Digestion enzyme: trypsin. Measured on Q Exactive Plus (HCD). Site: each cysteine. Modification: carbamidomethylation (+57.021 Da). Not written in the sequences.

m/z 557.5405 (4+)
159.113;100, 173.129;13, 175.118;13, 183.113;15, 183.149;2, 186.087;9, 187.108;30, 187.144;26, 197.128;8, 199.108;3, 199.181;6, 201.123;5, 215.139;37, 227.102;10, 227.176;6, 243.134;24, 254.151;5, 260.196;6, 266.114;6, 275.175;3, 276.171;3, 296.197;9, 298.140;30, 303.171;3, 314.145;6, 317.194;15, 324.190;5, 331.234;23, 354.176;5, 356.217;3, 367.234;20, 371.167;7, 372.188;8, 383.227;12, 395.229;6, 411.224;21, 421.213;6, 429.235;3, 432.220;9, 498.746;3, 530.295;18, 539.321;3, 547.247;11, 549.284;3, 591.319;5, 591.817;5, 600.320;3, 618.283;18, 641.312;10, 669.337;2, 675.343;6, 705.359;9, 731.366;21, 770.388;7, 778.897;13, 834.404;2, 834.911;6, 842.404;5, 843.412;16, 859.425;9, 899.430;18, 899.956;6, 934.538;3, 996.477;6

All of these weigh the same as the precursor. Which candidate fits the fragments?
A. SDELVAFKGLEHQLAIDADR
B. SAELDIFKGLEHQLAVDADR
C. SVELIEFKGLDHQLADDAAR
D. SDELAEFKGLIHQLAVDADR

The answer is C. Matching the b and y ions to the spectrum gives 2 for A, 1 for B, 16 for C and 1 for D.

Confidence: 99%
Explained peaks: 175.118 y1, 317.194 y3, 432.220 y4, 547.247 y5, 618.283 y6, 731.366 y7, 859.425 y8, 996.477 y9, 498.746 y9^2+, 641.312 y12^2+, 705.359 y13^2+, 778.897 y14^2+, 843.412 y15^2+, 899.956 y16^2+, 187.108 b2, 429.235 b4, 842.404 y8-17, 421.213 y8-18^2+, 770.388 y14-17^2+, 834.404 y15-18^2+, 834.911 y15-17^2+, 298.140 b3-18, 411.224 b4-18, 159.113 a2, 199.181 internal-LI-28, 215.139 internal-EL-28, 227.176 internal-LI, 243.134 internal-EL, 276.171 internal-FK, 356.217 internal-ELI